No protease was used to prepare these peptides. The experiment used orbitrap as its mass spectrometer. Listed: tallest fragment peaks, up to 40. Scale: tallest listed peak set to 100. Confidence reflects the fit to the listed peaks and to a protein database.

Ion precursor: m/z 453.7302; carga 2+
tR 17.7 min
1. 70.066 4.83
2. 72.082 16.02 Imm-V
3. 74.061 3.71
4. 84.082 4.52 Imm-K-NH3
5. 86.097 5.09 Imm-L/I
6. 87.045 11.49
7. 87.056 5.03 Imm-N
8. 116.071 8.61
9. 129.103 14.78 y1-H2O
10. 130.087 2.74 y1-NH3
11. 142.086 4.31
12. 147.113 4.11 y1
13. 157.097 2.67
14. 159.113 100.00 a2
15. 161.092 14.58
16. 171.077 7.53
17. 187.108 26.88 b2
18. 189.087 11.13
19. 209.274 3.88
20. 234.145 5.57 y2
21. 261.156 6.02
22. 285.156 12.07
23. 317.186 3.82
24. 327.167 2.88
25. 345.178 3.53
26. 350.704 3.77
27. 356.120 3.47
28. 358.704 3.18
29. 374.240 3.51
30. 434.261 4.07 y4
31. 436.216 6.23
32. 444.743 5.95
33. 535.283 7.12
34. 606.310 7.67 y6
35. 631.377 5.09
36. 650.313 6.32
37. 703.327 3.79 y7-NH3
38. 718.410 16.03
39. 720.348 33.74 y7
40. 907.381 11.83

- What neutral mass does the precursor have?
  Result 905.446 Da; calc: (m/z − 1.00728) × 2.

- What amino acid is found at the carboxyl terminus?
  Lysine [K].

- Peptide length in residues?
  The peptide has 9 residues.

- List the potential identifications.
  SVNGDSISK
Confidence in the match: almost certain, 99%
Other contenders: none close

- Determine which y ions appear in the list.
  y1, y2, y4, y6 and y7.